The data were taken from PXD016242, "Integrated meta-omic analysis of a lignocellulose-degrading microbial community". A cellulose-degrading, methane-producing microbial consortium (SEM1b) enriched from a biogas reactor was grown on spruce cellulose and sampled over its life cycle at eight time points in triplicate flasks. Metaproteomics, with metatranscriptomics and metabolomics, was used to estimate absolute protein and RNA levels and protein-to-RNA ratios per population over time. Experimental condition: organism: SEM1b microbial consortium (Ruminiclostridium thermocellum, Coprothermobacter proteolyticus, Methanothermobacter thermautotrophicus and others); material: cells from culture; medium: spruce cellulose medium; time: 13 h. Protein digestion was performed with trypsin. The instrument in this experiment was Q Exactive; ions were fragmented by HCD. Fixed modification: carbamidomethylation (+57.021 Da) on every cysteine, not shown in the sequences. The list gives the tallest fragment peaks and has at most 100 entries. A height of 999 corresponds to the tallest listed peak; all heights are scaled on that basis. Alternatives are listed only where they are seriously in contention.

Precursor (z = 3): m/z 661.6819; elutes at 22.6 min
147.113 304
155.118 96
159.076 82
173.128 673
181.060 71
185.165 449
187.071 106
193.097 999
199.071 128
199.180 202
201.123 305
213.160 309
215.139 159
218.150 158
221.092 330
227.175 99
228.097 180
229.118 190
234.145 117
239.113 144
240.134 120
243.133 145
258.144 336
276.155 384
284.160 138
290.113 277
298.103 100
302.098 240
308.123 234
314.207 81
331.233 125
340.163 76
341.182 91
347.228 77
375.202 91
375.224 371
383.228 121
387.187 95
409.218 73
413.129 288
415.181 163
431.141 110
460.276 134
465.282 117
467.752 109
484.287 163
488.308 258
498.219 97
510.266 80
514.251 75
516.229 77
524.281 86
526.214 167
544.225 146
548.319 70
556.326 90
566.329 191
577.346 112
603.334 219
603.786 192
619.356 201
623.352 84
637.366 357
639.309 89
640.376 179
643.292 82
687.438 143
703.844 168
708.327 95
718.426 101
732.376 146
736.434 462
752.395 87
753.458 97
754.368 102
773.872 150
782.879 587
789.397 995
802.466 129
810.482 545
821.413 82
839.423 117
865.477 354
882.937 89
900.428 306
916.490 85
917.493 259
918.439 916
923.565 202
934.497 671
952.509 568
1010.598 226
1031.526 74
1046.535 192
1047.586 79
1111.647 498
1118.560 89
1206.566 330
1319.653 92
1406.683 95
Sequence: ILTHTAVESIEGEDLVEK
Reliability: secure
Not ruled out: nothing close
Calculated monoisotopic mass: 1982.0208 Da
Matched intensity: 41%
Backbone bonds with an ion: 15 of 17
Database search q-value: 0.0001
Source protein: Thioredoxin reductase (trxB1, B5Y741)
Residues: 197-214
Order not shown by the fragments: T3-H4
What each peak is: 147.11 = y1; 199.18 = a2; 227.18 = b2; 258.14 = y2-H2O; 276.16 = y2; 302.10 = int. GED; 340.16 = int. THT; 375.22 = y3; 387.19 = int. AVES; 409.22 = int. HTAV; 415.18 = int. GEDL; 431.14 = int. EGED; 465.28 = b4; 467.75 = b9-H2O++; 488.31 = y4; 548.32 = b5-H2O; 566.33 = b5; 603.33 = y5; 619.36 = b6-H2O; 637.37 = b6; 718.43 = b7-H2O; 732.38 = y6; 736.43 = b7; 789.40 = y7; 865.48 = b8; 900.43 = y8-H2O; 918.44 = y8; 934.50 = b9-H2O; 952.51 = b9; 1031.53 = y9; 1047.59 = b10-H2O; 1118.56 = y10
Likely co-fragmented peptide: GYSIGTSLCEDDKVELAK [z=3] - 218.15 = y2; 221.09 = b2; 308.12 = b3; 331.23 = y3; 460.28 = y4; 687.44 = y6; 802.47 = y7; 917.49 = y8; 1046.54 = y9; 1206.57 = y10; 1319.65 = y11; 1406.68 = y12